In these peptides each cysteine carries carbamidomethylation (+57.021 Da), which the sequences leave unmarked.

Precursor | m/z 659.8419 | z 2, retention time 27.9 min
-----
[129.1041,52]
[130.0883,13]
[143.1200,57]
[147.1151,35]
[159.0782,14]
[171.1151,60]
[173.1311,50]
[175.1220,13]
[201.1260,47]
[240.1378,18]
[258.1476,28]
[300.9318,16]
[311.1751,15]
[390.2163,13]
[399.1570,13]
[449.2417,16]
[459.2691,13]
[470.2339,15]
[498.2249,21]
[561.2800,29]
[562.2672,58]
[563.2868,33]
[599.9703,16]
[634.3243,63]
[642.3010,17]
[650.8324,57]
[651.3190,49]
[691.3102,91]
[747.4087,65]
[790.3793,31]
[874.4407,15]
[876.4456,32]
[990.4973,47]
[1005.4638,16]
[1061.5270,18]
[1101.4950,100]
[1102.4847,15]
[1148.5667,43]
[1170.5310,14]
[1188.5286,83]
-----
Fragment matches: {"y1": 147.1151, "y4": 449.2417, "y5": 563.2868, "y6": 634.3243, "y7": 747.4087, "y8": 876.4456, "y9": 990.4973, "y10": 1061.5270, "y11": 1148.5667, "b2": 171.1151, "b3": 258.1476, "y1-H2O": 129.1041, "y1-NH3": 130.0883, "b3-H2O": 240.1378, "b4-H2O": 311.1751, "a2": 143.1200, "prec-H2O 2+": 650.8324, "internal AS": 159.0782}
Match: VASANELANSSQK - confident
Modified residues: none
Formula: C53H91N17O22
Monoisotopic mass: 1317.6525 Da
Share of listed intensity explained: 48%
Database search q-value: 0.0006
From protein: Peptidoglycan hydrolase (RAK27_15350, A0AAW9KA68)
Species: Carnobacterium maltaromaticum
Termini: one end was not made by the enzyme

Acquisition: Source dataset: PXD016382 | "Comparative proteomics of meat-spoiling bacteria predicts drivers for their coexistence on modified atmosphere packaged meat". Peptides were generated by digestion with trypsin. Spectra were recorded on Q Exactive HF-X using HCD fragmentation.